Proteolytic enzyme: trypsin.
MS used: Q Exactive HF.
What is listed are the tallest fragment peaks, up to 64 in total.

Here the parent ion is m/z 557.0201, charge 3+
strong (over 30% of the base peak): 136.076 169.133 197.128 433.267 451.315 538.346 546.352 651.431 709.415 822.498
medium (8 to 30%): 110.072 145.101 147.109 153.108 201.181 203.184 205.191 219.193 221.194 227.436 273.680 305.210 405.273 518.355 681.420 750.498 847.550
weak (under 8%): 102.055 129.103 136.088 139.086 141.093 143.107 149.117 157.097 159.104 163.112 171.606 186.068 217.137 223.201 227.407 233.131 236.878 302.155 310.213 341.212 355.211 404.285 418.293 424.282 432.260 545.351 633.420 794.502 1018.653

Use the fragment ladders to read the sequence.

Precursor m/z = 557.0201, charge = 3+, neutral mass = 1668.038 Da.

y ions: C-terminus first, starting mass water plus a proton (19.018):
y1 451.315: +432.297 = K(+304.21)
y2 538.346: +87.031 = S
y3 651.431: +113.085 = L/I
y4 750.498: +99.067 = V
y5 847.550: +97.052 = P
Remaining mass between the last y ion and MH+: 821.50 = residues not identified by this step

b series from the N-terminal end, starting value H+ (1.007):
b1 433.267: +432.260 = Q with the terminal +304.21
b2 546.352: +113.085 = L/I
b3 709.415: +163.063 = Y
b4 822.498: +113.083 = L/I

The matched peptide reads [iTRAQ8plex]-QLYLPVLSK[iTRAQ8plex] and has a calculated mass of 1668.044 Da. Telling L from I takes more than these masses.

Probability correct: 0.99
Identified fragments: 136.076 (imm(Y)), 169.133 (PV-CO internal), 197.128 (PV internal), 305.210 (intact tag), 310.213 (LPV internal), 405.273 (a1), 424.282 (y5++), 433.267 (b1), 451.315 (y1), 518.355 (a2), 538.346 (y2), 546.352 (b2), 633.420 (y3-H2O), 651.431 (y3), 681.420 (a3), 709.415 (b3), 750.498 (y4), 794.502 (a4), 822.498 (b4), 847.550 (y5)